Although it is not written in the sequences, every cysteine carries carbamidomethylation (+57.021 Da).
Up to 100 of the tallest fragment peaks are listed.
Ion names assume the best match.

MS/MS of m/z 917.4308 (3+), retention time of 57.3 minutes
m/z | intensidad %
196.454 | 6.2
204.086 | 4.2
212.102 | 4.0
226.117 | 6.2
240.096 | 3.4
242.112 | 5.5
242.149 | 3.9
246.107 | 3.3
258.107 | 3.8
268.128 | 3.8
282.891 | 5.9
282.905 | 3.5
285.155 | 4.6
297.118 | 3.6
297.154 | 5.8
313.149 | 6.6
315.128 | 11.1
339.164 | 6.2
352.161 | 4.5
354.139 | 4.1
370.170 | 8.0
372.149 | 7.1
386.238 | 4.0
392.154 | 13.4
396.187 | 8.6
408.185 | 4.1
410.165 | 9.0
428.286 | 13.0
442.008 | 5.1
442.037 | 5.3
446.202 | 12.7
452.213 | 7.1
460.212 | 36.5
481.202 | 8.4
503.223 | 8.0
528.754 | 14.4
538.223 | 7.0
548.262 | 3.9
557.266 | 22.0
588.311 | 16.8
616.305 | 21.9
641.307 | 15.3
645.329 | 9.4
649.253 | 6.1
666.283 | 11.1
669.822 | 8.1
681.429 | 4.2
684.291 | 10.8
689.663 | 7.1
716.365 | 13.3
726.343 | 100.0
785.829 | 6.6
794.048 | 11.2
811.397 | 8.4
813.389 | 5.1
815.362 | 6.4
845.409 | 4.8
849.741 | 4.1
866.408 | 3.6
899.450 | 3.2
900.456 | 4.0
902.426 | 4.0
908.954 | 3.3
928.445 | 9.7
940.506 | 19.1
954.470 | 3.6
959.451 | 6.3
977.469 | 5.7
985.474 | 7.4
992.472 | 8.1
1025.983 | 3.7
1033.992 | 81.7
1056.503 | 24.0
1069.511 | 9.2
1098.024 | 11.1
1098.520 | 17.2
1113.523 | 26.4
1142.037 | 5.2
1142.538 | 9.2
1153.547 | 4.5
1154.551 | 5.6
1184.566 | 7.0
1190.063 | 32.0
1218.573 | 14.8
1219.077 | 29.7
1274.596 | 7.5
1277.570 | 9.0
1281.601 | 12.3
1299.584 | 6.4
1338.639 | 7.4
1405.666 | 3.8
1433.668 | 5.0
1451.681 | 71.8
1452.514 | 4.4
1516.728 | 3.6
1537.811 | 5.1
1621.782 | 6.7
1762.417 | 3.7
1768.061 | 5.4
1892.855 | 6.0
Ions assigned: [(726.343, "y_16 2+"), (1033.992, "y_22 2+"), (1451.681, "y_16"), (460.212, "y_4"), (1190.063, "y_26 2+"), (1219.077, "y_27 2+ M+1"), (1113.523, "y_12"), (1056.503, "y_11"), (557.266, "y_12 2+"), (616.305, "int(P[+15.9949]GFQGL)"), (1098.520, "y_24 2+ M+1"), (588.311, "y_5"), (641.307, "y_14 2+"), (1218.573, "y_27 2+"), (528.754, "y_11 2+"), (716.365, "y_7"), (446.202, "int(P[+15.9949]GFQ)"), (1281.601, "y_14"), (1098.024, "y_24 2+"), (666.283, "b_8-H2O"), (315.128, "b_3"), (684.291, "b_8"), (645.329, "y_6"), (1069.511, "y_23 2+"), (396.187, "int(P[+15.9949]GPAG)"), (811.397, "y_18 2+"), (669.822, "y_15 2+"), (503.223, "int(P[+15.9949]GFQG)"), (370.170, "int(QGPS)"), (1338.639, "y_15"), (372.149, "b_4"), (538.223, "b_6-H2O"), (1184.566, "y_13"), (1621.782, "y_18"), (313.149, "int(PSGA)"), (1299.584, "b_14"), (959.451, "y_10"), (339.164, "int(P[+15.9949]GPA)"), (226.117, "int(GPA)"), (977.469, "y_21 2+"), (242.112, "int(GPS)"), (1433.668, "y_16-H2O"), (845.409, "y_8"), (354.139, "b_4-H2O"), (902.426, "y_9"), (212.102, "int(GPG)"), (242.149, "int(KP[+15.9949])"), (548.262, "y_12-H2O 2+"), (268.128, "int(P[+15.9949]GP)"), (258.107, "int(EQ)"), (297.118, "b_3-H2O"), (240.096, "int(EQ-H2O)")]
Proposed peptide: GEQGPSGAP[+15.9949]GFQGLP[+15.9949]GPAGPGGEAGKP[+15.9949]GDR
Assignment confidence: more likely than not, 75%
Neutral mass: 2749.271 Da

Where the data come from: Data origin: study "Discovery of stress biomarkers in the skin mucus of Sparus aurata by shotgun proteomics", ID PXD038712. organism=Sparus aurata. The protease here was trypsin. The peptides were measured on Q Exactive.